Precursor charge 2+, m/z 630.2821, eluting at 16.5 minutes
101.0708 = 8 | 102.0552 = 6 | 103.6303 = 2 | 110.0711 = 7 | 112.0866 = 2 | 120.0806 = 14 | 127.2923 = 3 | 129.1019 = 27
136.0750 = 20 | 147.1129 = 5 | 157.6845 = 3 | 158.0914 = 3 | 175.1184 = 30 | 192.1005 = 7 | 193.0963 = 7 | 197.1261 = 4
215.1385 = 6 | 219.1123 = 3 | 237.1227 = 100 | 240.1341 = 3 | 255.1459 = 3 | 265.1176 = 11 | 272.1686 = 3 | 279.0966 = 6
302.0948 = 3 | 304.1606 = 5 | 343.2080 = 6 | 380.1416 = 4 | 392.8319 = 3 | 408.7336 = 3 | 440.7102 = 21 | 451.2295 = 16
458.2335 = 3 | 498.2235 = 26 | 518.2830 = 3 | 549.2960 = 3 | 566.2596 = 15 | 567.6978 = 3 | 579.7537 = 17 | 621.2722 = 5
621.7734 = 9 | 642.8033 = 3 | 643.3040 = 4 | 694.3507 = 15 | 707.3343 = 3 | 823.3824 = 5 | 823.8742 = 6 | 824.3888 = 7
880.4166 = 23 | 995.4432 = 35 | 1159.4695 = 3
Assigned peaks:
  175.12 y1 +R
  304.16 y2 +E
  451.23 y3 +F
  566.26 y4 +D
  694.35 y5 +K
  823.38 y6 +E
  880.42 y7 +G
  440.71 y7++
  995.44 y8 +D
  498.22 y8++
  579.75 y9++ +Y
  265.12 b2 +TY
  380.14 b3 +D
  158.09 y1-NH3
  237.12 a2
  621.27 parent-H2O++
  621.77 parent-NH3++
  279.10 int(YD)
  302.09 int(DGE)
  102.06 Imm-E
  112.09 Imm-R-NH3
  120.08 Imm-F
  136.08 Imm-Y
ID: TYDGEKDFER
Confidence: secure, 99%
Monoisotopic mass: 1258.5466 Da | Precursor error: +2.4 ppm | Explained intensity: 74% | Cleavages seen: 9 of 9 | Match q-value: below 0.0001 | Protein's organism: Diaphorina citri | Stretches of unproven order: none

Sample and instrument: The sample was sourced from Diaphorina citri. The study compares protein profiles of blue and non-blue (gray and yellow) color morphs of the Asian citrus psyllid, which differ in flight capacity and in how efficiently they transmit the Huanglongbing-associated bacterium. It also asks how infection with that bacterium changes the abundance of immunity-related proteins in each morph. The sample was digested using trypsin. Acquired on Q Exactive.